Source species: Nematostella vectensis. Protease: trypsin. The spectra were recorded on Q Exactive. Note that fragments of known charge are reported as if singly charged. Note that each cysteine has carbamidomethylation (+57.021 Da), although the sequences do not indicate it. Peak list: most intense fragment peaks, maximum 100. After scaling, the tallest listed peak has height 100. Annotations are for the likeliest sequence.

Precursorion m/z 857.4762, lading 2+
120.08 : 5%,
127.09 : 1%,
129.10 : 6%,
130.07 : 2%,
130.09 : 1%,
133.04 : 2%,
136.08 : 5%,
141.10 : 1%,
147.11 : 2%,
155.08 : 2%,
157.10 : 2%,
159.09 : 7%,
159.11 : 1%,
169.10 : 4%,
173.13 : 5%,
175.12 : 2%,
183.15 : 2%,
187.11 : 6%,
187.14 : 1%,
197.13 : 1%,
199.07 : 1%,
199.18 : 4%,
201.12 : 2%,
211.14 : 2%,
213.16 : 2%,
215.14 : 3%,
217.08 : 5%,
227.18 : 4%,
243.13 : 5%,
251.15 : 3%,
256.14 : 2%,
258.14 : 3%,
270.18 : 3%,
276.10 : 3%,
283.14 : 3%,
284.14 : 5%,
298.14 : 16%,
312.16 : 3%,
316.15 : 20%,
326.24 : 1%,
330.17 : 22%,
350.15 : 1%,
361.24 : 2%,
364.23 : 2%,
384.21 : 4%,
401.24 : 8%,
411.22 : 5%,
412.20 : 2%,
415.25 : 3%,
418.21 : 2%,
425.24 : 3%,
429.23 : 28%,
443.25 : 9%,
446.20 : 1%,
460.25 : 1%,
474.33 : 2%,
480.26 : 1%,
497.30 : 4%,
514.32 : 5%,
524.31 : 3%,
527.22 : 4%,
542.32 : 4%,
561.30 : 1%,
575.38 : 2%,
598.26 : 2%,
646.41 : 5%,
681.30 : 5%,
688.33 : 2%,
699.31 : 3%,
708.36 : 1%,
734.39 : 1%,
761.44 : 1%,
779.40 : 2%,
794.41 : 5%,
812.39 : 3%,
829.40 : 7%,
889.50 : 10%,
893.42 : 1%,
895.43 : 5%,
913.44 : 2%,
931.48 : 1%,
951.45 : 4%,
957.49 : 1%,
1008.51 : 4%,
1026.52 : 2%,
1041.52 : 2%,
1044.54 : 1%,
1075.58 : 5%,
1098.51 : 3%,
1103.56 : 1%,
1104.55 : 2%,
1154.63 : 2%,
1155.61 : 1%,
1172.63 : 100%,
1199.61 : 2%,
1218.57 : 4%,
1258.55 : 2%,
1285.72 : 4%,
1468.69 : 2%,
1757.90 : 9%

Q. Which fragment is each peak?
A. 147.11 [y1] | 361.24 [y3] | 474.33 [y4] | 575.38 [y5] | 646.41 [y6] | 761.44 [y7] | 889.50 [y9] | 1075.58 [y10] | 1172.63 [y11] | 1285.72 [y12] | 187.11 [b2] | 316.15 [b3] | 429.23 [b4] | 542.32 [b5] | 129.10 [y1-H2O] | 130.09 [y1-NH3] | 1154.63 [y11-H2O] | 1155.61 [y11-NH3] | 169.10 [b2-H2O] | 298.14 [b3-H2O] | 411.22 [b4-H2O] | 524.31 [b5-H2O] | 159.11 [a2] | 401.24 [a4] | 514.32 [a5] | 183.15 [int(IP-CO)] | 187.14 [int(TI-CO)] | 197.13 [int(TI-H2O)] | 199.07 [int(SE-H2O)] | 199.18 [int(LI-CO)] | 211.14 [int(IP)] | 215.14 [int(TI)] | 217.08 [int(SE)] | 227.18 [int(LI)] | 243.13 [int(EL)] | 256.14 [int(PW-CO)] | 284.14 [int(PW)] | 312.16 [int(SEL-H2O)] | 330.17 [int(SEL)] | 412.20 [int(PWGA)] | 443.25 [int(SELI)] | 527.22 [int(PWGAD)] | 598.26 [int(PWGADA)] | 159.09 [imm(W)]

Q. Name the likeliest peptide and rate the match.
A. VSELIPWGADATITLK
Confidence: almost certain

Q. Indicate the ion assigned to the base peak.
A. m/z 1172.63 is assigned as y11, that is, the last 11 residues (PWGADATITLK), charge 1+.

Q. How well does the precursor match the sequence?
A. The error is +1.7 ppm relative to the theoretical m/z of 857.4747.

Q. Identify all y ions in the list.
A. y1, y3, y4, y5, y6, y7, y9, y10, y11 and y12.

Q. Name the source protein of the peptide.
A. Fascin (NEMVEDRAFT_v1g182068, A7RUD3), residues 153 to 168.